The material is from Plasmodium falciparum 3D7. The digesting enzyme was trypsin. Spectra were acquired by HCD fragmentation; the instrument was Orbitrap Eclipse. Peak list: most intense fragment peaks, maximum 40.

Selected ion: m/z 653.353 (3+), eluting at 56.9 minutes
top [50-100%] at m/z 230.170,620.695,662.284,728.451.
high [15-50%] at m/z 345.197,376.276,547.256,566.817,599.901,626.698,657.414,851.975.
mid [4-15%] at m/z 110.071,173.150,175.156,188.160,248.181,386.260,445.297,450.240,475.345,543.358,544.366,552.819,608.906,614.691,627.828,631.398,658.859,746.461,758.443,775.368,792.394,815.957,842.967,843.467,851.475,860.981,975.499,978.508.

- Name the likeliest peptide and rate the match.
  (tmt)-DSDDIK(tmt)PSVS(ph)K(tmt), 98%

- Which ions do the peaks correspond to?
  * 376.276 = y1
* 345.197 = b1
* 547.256 = b3
* 662.284 = b4
* 775.368 = b5
* 566.817 = b6(2+)
* 658.859 = b8(2+)
* 445.297 = y2-H3PO4
* 544.366 = y3-H3PO4
* 631.398 = y4-H3PO4
* 728.451 = y5-H3PO4
* 543.358 = y6-H3PO4(2+)
* 599.901 = y7-H3PO4(2+)
* 657.414 = y8-H3PO4(2+)
* 758.443 = y10-H3PO4(2+)
* 620.695 = p-H3PO4(3+)
* 230.170 = tag ion

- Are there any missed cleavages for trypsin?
  Zero.